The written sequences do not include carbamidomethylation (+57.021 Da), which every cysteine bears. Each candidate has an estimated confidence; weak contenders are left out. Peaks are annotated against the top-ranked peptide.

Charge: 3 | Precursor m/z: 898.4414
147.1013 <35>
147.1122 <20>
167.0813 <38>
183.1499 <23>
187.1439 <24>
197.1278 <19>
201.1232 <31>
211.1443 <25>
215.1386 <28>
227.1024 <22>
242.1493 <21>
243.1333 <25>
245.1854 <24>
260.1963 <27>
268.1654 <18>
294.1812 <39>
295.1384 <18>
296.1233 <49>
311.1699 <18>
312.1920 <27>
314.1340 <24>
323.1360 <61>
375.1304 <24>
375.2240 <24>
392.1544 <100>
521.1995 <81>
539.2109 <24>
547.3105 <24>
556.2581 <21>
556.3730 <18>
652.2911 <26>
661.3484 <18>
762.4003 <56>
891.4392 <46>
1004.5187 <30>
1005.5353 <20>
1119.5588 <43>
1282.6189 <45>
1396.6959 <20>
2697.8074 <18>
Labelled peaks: 147.1122: y1, 242.1493: internal IAG, 260.1963: y2, 296.1233: internal PSE-H2O, 314.1340: internal PSE, 323.1360: b3-NH3, 375.2240: y3, 539.2109: b5-NH3, 547.3105: y5, 556.2581: internal PSELE, 652.2911: b6-NH3, 661.3484: y6, 762.4003: y7, 891.4392: y8, 1004.5187: y9, 1119.5588: y10, 1282.6189: y11
First choice: QNPSELETSIAGALYDLETNTADLK
Estimated probability: 0.90
Elemental formula: C115H185N29O45; Explained intensity: 44%; Bond coverage: 10 of 24; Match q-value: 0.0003; Source protein: 40S ribosomal protein S7 (MMYC01_201837, A0A175WDV5); Protein positions: 17-41; Species: Madurella mycetomatis; Precursor neutral mass: 2692.302 Da

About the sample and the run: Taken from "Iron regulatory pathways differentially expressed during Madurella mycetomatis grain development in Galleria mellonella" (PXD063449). Species sampled: Madurella mycetomatis. Enzyme used for proteolysis: trypsin. Recorded with HCD fragmentation (instrument: Q Exactive).